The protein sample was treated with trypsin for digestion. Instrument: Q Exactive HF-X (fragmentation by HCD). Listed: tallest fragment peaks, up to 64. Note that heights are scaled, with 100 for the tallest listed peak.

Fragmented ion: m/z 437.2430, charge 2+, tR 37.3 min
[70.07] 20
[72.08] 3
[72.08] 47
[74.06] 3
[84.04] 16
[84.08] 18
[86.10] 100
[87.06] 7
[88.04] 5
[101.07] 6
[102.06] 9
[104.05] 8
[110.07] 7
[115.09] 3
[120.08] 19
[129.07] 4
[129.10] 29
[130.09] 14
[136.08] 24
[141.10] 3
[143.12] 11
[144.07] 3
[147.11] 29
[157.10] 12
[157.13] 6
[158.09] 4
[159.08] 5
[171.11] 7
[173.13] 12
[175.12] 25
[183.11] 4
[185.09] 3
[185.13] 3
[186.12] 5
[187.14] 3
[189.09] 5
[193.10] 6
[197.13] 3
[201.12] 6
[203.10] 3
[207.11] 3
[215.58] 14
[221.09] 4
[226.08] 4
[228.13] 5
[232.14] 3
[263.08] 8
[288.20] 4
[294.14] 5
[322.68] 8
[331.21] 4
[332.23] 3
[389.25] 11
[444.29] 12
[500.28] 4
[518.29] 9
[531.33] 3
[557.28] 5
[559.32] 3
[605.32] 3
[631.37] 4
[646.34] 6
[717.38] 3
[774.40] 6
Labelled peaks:
| m/z | ion |
|---|---|
| 175.12 | y1 |
| 232.14 | y2 |
| 331.21 | y3 |
| 444.29 | y4 |
| 559.32 | y5 |
| 646.34 | y6 |
| 717.38 | y7 |
| 774.40 | y8 |
| 157.10 | b2 |
| 228.13 | b3 |
| 158.09 | y1-NH3 |
| 129.10 | a2 |
| 101.07 | int. GA-CO |
| 129.07 | int. GA |
| 159.08 | int. AS |
| 72.08 | V immonium |
| 86.10 | L/I immonium |
| 88.04 | D immonium |
Possible peptides:
1. VGASDIVGR	99%
Mods: none
Formula: C36H64N12O13
Monoisotopic mass: 872.4716 Da
Precursor error: -0.2 ppm
Matched intensity: 44%
Bond coverage: 8 of 8
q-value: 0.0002
Precursor neutral mass: 872.471 Da
Order not fixed by the main ion series: none